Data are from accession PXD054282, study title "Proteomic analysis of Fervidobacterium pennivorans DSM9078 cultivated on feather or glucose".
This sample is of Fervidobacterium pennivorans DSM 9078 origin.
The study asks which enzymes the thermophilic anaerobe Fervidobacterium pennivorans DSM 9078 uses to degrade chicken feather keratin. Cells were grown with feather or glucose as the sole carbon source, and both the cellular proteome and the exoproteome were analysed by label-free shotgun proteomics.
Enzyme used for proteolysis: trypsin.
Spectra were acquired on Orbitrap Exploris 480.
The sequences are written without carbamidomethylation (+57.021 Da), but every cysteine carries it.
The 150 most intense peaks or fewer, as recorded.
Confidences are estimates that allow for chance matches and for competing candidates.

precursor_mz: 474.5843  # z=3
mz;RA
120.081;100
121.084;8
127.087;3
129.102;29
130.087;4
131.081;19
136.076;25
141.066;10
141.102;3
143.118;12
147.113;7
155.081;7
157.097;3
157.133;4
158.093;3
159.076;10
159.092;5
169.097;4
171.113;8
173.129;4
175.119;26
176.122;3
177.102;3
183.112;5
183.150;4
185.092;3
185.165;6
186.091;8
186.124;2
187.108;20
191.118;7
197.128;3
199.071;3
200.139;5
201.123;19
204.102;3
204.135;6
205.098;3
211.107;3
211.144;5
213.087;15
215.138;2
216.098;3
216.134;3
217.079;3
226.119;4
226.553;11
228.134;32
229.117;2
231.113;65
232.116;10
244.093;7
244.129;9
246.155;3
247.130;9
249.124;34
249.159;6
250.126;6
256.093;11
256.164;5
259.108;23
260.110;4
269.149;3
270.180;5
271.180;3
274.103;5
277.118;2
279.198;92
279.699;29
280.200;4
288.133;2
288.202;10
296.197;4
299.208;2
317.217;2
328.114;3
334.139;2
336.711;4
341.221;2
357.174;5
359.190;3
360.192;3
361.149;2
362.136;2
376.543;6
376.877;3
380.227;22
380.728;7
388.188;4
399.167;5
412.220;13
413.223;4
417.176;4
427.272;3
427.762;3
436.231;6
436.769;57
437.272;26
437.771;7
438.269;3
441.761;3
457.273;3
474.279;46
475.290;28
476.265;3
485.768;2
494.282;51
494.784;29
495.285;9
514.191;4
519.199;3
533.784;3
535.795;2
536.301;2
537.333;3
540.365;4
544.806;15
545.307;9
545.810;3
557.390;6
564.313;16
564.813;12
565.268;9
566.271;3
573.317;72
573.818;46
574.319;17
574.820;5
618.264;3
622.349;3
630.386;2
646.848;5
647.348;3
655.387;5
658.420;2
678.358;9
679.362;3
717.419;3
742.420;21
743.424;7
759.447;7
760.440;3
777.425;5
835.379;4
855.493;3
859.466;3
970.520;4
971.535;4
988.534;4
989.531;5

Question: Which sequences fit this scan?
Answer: EFGTDISDIRLR (99%)

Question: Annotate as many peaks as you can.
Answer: [(175.119, "y1"), (288.202, "y2"), (557.390, "y4"), (279.198, "y4++"), (336.711, "y5++"), (759.447, "y6"), (380.227, "y6++"), (436.769, "y7++"), (494.282, "y8++"), (544.806, "y9++"), (573.317, "y10++"), (646.848, "y11++"), (277.118, "b2"), (334.139, "b3"), (158.093, "y1-NH3"), (540.365, "y4-NH3"), (655.387, "y5-NH3"), (742.420, "y6-NH3"), (427.762, "y7-H2O++"), (485.768, "y8-NH3++"), (564.313, "y10-H2O++"), (259.108, "b2-H2O"), (417.176, "b4-H2O"), (249.124, "a2"), (131.081, "internal GT-CO"), (141.066, "internal GT-H2O"), (159.076, "internal GT"), (173.129, "internal IS-CO"), (177.102, "internal FG-CO"), (183.112, "internal IS-H2O"), (201.123, "internal IS"), (205.098, "internal FG"), (229.117, "internal DI"), (256.093, "internal GTD-H2O"), (274.103, "internal GTD"), (120.081, "Imm-F"), (121.084, "Imm-F M+1"), (176.122, "y1 M+1"), (250.126, "a2 M+1"), (260.110, "b2-H2O M+1"), (279.699, "y4++ M+1"), (280.200, "y4++ M+2"), (380.728, "y6++ M+1"), (437.272, "y7++ M+1"), (437.771, "y7++ M+2"), (438.269, "y7++ M+3"), (494.784, "y8++ M+1"), (495.285, "y8++ M+2"), (545.307, "y9++ M+1"), (545.810, "y9++ M+2"), (564.813, "y10-H2O++ M+1"), (573.818, "y10++ M+1"), (574.319, "y10++ M+2"), (574.820, "y10++ M+3"), (647.348, "y11++ M+1"), (743.424, "y6-NH3 M+1")]
Probably mixed in: GIVLEGFGR [z=2] - b2 171.113, b3 270.180, y4 436.231, y6 678.358, y7 777.425